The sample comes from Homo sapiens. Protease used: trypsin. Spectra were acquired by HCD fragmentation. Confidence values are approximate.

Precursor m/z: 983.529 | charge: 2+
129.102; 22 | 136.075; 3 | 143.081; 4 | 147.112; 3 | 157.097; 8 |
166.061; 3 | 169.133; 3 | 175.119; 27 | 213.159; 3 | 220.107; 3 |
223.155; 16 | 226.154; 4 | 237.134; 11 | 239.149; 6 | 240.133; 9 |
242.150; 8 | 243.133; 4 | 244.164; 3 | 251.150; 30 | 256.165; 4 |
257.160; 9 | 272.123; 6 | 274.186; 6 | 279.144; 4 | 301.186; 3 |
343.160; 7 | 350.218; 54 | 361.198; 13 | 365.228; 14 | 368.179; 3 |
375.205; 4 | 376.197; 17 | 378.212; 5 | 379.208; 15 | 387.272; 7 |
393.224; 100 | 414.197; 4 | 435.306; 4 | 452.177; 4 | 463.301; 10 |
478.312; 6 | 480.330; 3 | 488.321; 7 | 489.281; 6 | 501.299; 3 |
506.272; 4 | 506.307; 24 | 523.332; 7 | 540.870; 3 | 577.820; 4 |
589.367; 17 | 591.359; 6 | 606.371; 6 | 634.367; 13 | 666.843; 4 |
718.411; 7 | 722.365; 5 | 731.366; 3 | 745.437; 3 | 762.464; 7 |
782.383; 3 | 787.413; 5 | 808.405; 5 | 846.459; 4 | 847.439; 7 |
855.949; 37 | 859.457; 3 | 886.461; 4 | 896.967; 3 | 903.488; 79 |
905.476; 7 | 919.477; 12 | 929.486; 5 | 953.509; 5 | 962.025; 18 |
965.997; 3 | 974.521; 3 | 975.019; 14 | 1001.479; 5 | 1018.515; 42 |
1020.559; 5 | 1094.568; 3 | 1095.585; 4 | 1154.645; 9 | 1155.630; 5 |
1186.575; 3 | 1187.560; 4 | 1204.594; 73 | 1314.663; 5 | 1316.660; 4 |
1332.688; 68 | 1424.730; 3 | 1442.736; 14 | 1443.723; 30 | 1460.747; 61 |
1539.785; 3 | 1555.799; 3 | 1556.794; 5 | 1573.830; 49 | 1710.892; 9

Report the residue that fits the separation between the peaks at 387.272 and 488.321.
Gap: 101.049 | Match: threonine (T) | Residue mass: 101.048

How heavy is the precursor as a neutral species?
Computed: 1965.043 Da. Method: (m/z − 1.00728) × 2.

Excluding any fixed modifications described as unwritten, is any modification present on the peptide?
Yes; carbamylation on the N-terminus.

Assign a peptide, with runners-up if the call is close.
1. [Carbamyl]-LVHLQKWDGQETTLVR, high, 99%

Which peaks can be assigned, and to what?
b3 393.22, y8 903.49, y10 1204.59, y11 1332.69, y12 1460.75, internal-VHL 350.22, y13 1573.83, y9 1018.52, y14^2 855.95, y12-NH3 1443.72, internal-HL 251.15, y1 175.12, b4 506.31, a1 129.10, y5 589.37, internal-HL-CO 223.16, internal-HLQ 379.21, a3 365.23, y12-H2O 1442.74, parent-NH3^2 975.02, b5 634.37, internal-VH 237.13, y2-NH3 257.16, y14 1710.89, internal-LQ 242.15, b1 157.10, y3 387.27, y15^2 905.48, b6 762.46, y6 718.41, y14-NH3^2 847.44, y4 488.32, a5 606.37, y2 274.19, a4 478.31, y13-NH3 1556.79, y13^2 787.41, y12-NH3^2 722.37, y10-NH3 1187.56, b2 256.17, y11^2 666.84, y8-NH3 886.46, y7 846.46, y15-NH3^2 896.97, internal-LV 213.16, parent-H2O^2 974.52, b6-NH3 745.44, y10-H2O 1186.58, b12-NH3^2 731.37